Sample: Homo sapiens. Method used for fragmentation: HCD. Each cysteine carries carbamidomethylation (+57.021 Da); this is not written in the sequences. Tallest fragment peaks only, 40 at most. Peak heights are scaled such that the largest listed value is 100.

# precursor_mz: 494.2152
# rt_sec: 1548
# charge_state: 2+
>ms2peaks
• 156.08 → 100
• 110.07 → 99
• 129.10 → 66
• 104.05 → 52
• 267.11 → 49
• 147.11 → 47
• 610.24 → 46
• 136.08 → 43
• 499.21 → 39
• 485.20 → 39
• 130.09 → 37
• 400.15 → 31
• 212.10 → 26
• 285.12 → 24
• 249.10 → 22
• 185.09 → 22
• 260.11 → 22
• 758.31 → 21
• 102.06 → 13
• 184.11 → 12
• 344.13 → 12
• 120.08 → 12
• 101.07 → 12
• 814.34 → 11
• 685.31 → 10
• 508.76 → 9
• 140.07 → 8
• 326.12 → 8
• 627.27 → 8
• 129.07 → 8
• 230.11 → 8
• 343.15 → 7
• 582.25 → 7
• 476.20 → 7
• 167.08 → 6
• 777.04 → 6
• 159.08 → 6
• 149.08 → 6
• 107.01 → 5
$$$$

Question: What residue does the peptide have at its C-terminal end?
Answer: Histidine, H.

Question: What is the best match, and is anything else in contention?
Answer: QTMQVDEH
ID confidence: 99%
Runners-up: none close

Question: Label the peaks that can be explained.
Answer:
156.08,y1
110.07,immonium H
104.05,immonium M
267.11,y2-H2O
610.24,y5-NH3
499.21,y4
485.20,precursor-H2O²⁺
400.15,y3
212.10,b2-H2O
285.12,y2
260.11,int. MQ
758.31,y6
102.06,immonium E
344.13,b3-NH3
101.07,a1
814.34,b7-H2O
685.31,b6-H2O
627.27,y5
230.11,b2
343.15,b3-H2O

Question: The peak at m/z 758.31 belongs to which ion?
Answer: Peak m/z 758.31 -> y6: the last 6 residues (MQVDEH), charge 1+.

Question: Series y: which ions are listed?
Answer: y1, y2, y3, y4, y5 and y6.

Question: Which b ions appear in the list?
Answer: b2.

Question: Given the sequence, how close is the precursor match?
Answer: Calculation gives m/z 494.2136, hence an error of +3.1 ppm.